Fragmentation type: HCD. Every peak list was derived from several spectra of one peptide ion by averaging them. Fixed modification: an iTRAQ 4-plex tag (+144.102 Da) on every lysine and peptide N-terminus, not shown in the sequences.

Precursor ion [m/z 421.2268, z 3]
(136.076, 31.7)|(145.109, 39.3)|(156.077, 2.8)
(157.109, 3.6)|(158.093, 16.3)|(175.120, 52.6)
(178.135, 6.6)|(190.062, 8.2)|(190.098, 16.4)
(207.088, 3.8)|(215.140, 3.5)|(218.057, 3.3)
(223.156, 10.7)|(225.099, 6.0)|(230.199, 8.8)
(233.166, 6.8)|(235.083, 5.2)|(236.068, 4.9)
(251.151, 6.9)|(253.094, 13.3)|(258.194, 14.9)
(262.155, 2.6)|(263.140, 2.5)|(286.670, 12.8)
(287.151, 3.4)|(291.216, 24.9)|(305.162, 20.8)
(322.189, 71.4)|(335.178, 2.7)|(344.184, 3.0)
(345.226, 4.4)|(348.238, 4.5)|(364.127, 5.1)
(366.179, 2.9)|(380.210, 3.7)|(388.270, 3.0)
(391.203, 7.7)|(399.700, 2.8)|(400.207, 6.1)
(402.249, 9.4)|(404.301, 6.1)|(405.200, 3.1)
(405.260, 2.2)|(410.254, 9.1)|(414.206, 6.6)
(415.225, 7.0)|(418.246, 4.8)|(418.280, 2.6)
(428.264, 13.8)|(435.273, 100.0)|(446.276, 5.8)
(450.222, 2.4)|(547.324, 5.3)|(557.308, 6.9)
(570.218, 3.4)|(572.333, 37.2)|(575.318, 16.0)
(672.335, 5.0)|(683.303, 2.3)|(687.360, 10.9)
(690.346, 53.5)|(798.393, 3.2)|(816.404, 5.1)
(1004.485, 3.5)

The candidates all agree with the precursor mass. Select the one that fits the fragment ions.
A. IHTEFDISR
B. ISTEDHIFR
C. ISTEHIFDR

B; ISTEDHIFR. Matched b and y ions: 4 for A, 15 for B and 9 for C.

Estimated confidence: confident
Ion assignments: {"145.109": "cleaved tag", "157.109": "y1-H2O", "158.093": "y1-NH3", "175.120": "y1", "223.156": "internal-HI-CO", "225.099": "internal-DH-CO", "230.199": "a1", "251.151": "internal-HI", "253.094": "internal-DH", "258.194": "b1", "286.670": "y4++", "305.162": "y2-NH3", "322.189": "y2", "335.178": "y5-H2O++", "344.184": "y5++", "345.226": "b2", "366.179": "internal-DHI", "399.700": "y6-H2O++", "405.200": "b6-H2O++", "414.206": "b6++", "415.225": "prec-H2O+++", "418.246": "y3-NH3", "418.280": "a3", "428.264": "b3-H2O", "435.273": "y3", "446.276": "b3", "450.222": "y7-H2O++", "547.324": "a4", "557.308": "b4-H2O", "572.333": "y4", "575.318": "b4", "672.335": "b5-H2O", "687.360": "y5", "690.346": "b5", "798.393": "y6-H2O", "816.404": "y6", "1004.485": "y8"}